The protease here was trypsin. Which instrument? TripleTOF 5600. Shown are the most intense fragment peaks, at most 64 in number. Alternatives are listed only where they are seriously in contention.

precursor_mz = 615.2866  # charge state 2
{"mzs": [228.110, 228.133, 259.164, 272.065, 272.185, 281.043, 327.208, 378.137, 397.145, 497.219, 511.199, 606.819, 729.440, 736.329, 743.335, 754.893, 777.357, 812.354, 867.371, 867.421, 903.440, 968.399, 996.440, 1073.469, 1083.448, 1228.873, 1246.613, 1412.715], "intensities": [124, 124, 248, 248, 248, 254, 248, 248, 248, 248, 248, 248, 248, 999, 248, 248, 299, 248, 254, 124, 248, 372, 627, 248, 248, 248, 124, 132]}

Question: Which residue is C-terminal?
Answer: Lysine (K)

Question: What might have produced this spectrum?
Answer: RFPGYDMESK [95%]

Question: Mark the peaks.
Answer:
* 736.329 = b6
* 867.371 = b7
* 996.440 = b8
* 1073.469 = y9
* 1083.448 = b9